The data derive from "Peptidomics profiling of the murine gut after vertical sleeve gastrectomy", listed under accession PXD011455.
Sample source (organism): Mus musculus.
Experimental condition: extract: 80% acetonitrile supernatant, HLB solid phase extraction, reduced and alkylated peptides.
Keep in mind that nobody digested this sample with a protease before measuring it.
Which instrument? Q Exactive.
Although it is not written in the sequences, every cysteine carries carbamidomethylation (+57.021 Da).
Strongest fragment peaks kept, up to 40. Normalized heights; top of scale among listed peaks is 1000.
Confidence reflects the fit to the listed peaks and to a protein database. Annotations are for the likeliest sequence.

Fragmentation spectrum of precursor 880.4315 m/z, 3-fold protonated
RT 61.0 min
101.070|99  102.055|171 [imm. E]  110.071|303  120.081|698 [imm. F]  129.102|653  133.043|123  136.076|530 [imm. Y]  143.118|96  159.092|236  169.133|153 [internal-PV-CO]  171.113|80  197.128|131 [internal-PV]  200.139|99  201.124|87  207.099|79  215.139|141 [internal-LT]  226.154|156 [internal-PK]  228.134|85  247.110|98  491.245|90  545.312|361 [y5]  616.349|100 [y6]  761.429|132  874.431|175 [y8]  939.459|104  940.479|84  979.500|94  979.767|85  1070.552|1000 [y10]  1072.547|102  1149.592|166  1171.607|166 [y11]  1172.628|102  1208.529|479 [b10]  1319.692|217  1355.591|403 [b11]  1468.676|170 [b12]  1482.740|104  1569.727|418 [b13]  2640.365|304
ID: SYGPRPEEYEFLTPVEEAPKGML
Confidence: 0.90
Lower-ranked matches: none
Modified residues: none; Theoretical neutral mass: 2638.2625 Da; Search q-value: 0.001; From protein: Rho GDP-dissociation inhibitor 2 (Arhgdib, Q61599); Residues: 144-166; Measured neutral mass: 2638.273 Da